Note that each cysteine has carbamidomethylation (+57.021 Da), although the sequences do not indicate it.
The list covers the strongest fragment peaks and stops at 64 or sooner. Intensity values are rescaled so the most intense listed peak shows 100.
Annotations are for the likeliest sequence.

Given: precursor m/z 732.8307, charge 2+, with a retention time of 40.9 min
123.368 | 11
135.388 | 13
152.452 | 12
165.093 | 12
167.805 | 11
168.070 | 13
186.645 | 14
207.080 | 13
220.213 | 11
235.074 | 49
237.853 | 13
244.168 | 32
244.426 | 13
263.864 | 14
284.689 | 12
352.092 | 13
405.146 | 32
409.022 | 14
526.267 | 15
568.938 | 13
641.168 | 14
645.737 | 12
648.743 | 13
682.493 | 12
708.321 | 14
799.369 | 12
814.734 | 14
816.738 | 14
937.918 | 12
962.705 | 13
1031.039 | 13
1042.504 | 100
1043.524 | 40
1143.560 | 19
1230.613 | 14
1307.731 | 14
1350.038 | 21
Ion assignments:
ion	m/z
a(2)	207.080
b(2)	235.074
y(2)	244.168
b(4)-H2O	405.146
y(6)-NH3	799.369
y(8)	1042.504
y(9)	1143.560
Best hit: M(ox)SSTPEK(succ)QTDPK (40%)

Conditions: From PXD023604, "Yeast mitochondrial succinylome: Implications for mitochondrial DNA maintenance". Sample source (organism): Saccharomyces cerevisiae. The study maps lysine succinylation of proteins in purified mitochondria of Saccharomyces cerevisiae. Mitoplasts from wild type and an LSC1 deletion strain (succinyl-CoA ligase subunit) were analysed in biological triplicates, with anti-succinyllysine enrichment and a protein background aliquot. Conditions of this sample: material: mitochondria (mitoplasts); genotype: wild type; extract: anti-succinyllysine enrichment. Digestion protease: trypsin. Precursors were fragmented using HCD; instrument: LTQ Orbitrap Elite.